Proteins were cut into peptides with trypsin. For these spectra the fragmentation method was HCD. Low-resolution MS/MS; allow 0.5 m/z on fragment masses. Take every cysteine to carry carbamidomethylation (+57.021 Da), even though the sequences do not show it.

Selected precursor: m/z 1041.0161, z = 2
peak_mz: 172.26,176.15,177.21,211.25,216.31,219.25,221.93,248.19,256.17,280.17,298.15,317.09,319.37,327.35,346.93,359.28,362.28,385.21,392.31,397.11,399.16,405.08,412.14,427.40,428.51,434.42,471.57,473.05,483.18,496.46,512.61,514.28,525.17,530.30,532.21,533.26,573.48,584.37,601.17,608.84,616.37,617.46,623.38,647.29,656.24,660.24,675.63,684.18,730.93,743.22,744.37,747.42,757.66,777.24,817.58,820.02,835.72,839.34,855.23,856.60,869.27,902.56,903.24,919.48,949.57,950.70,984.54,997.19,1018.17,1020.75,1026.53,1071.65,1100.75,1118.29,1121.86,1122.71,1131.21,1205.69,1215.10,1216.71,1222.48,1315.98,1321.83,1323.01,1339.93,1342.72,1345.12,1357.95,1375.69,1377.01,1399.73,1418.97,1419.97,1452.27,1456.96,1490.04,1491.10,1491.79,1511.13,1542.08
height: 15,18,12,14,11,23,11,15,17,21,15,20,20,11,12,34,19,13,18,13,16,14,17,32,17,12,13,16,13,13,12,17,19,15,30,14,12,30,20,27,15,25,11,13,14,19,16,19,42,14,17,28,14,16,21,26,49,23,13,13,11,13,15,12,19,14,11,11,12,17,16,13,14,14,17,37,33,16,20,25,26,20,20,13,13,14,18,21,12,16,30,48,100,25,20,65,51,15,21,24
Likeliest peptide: EMTTEAPTVTATTYPALQR
Chance of being right: 90%
Formula: C89H145N23O32S; Calculated monoisotopic mass: 2080.0147 Da; Precursor error: +1.4 ppm; Matched intensity: 17%; Backbone bonds with an ion: 9 of 18; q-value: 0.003; From protein: Thiosulfate sulfurtransferase (DR_0217, Q9RXT9); Organism: Deinococcus radiodurans; Neutral mass: 2080.018 Da; Stretches of unproven order: E1-T3, T4-E5, T8-V9, P15-R19
Fragment annotation: y14 (1490.04), y14 13C (1491.10), y13 (1418.97), y5 (584.37), y6 (747.42), y12 (1321.83), y8 (949.57), b3 (362.28), y9 (1020.75), y10 (1121.86), y8 13C (950.70), y12 13C (1323.01)